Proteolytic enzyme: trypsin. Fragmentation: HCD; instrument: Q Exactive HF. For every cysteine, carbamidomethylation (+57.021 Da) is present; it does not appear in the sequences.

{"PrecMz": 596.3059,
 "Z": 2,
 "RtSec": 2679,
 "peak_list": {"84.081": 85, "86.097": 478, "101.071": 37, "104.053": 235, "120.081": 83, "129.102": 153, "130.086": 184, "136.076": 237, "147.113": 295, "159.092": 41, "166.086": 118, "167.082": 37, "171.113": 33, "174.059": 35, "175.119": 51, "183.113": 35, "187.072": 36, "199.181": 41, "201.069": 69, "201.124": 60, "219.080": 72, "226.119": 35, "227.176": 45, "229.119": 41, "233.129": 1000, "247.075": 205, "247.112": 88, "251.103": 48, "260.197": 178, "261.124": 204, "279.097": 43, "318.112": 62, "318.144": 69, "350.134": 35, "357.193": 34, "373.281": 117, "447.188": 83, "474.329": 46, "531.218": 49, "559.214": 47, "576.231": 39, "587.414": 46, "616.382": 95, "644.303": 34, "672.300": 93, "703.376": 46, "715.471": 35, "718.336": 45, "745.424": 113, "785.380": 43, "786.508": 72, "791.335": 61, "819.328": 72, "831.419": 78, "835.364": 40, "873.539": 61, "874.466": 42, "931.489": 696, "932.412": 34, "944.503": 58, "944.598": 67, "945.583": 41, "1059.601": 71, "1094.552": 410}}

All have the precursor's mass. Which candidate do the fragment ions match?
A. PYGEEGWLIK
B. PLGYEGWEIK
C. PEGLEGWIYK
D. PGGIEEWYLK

PYGEEGWLIK, candidate A.

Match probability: 0.99
Ions assigned:
147.113 → y1
260.197 → y2
373.281 → y3
616.382 → y5
745.424 → y6
874.466 → y7
931.489 → y8
1094.552 → y9
261.124 → b2
318.144 → b3
447.188 → b4
576.231 → b5
819.328 → b7
932.412 → b8
129.102 → y1-H2O
130.086 → y1-NH3
233.129 → a2
791.335 → a7
187.072 → internal GE
199.181 → internal LI-CO
227.176 → internal LI
350.134 → internal YGE
357.193 → internal GWL
84.081 → imm(K-NH3)
86.097 → imm(L/I)
136.076 → imm(Y)
159.092 → imm(W)